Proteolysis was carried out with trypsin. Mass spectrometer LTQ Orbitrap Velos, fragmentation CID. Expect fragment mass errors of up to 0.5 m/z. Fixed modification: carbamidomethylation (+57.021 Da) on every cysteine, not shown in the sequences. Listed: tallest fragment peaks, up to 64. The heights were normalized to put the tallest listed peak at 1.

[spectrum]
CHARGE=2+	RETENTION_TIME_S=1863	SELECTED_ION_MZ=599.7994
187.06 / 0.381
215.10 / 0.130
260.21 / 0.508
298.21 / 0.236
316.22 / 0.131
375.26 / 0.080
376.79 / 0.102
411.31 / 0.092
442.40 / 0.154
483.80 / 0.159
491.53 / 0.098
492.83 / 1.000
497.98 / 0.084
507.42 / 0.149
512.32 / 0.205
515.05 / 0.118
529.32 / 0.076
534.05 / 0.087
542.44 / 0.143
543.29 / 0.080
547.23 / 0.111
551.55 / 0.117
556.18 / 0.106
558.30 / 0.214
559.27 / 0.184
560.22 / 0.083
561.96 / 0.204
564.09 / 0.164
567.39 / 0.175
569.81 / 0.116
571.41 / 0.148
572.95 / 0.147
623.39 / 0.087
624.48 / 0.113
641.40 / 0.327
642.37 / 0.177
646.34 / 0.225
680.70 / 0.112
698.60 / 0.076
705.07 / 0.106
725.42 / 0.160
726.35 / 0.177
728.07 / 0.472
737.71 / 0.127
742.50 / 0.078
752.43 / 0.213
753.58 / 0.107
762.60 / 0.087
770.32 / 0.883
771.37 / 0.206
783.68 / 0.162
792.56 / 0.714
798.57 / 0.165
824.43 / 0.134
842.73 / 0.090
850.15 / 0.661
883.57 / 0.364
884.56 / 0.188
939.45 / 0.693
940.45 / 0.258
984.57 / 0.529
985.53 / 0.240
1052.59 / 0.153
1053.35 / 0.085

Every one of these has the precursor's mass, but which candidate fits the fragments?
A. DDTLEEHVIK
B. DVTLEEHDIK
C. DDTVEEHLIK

The answer is DVTLEEHDIK, option B. b and y ions matched: 4 for A, 16 for B and 5 for C.

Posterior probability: 0.99
Annotated peaks: 260.21 [y2+], 375.26 [y3+], 512.32 [y4+], 641.40 [y5+], 770.32 [y6+], 883.57 [y7+], 442.40 [y7++], 984.57 [y8+], 492.83 [y8++], 542.44 [y9++], 215.10 [b2+], 316.22 [b3+], 558.30 [b5+], 824.43 [b7+], 939.45 [b8+], 1052.59 [b9+], 623.39 [y5-H2O+], 752.43 [y6-H2O+], 298.21 [b3-H2O+], 411.31 [b4-H2O+], 187.06 [a2+], 642.37 [y5+ M+1], 753.58 [y6-H2O+ M+1], 771.37 [y6+ M+1], 884.56 [y7+ M+1], 940.45 [b8+ M+1], 985.53 [y8+ M+1]